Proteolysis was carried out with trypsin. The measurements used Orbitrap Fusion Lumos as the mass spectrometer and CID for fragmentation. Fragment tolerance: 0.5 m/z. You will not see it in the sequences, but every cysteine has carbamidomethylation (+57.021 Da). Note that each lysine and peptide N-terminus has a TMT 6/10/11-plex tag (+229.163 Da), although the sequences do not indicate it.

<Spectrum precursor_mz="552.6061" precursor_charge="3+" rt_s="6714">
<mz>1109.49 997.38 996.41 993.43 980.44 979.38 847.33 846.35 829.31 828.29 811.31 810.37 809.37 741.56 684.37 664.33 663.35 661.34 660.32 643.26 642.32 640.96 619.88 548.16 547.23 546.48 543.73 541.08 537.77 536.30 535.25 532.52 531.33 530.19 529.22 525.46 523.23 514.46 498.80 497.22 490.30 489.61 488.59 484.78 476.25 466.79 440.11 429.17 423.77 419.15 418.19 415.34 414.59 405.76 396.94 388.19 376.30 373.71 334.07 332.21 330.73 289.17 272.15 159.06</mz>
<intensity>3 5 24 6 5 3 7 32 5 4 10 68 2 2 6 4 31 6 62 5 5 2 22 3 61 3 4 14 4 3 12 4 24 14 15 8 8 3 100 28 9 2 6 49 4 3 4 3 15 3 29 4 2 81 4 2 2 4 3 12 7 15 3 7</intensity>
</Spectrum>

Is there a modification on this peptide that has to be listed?
Yes, list oxidation on M5.

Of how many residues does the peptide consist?
11 amino acid residues.

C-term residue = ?
Arginine [R].

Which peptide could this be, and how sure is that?
TGFQM[+15.9949]WLEENR (confidence 0.99)

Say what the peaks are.
289.17 = y2, 418.19 = y3, 547.23 = y4, 660.32 = y5, 330.73 = y5++, 846.35 = y6, 423.77 = y6++, 993.43 = y7, 497.22 = y7++, 388.19 = b2, 535.25 = b3, 332.21 = b4++, 810.37 = b5, 405.76 = b5++, 996.41 = b6, 498.80 = b6++, 1109.49 = b7, 619.88 = b8++, 684.37 = b9++, 272.15 = y2-NH3, 529.22 = y4-H2O, 642.32 = y5-H2O, 663.35 = b4 or y10++, 159.06 = imm W, 419.15 = y3 13C, 536.30 = b3 13C, 548.16 = y4 13C, 661.34 = y5 13C, 811.31 = b5 13C, 847.33 = y6 13C, 997.38 = b6 13C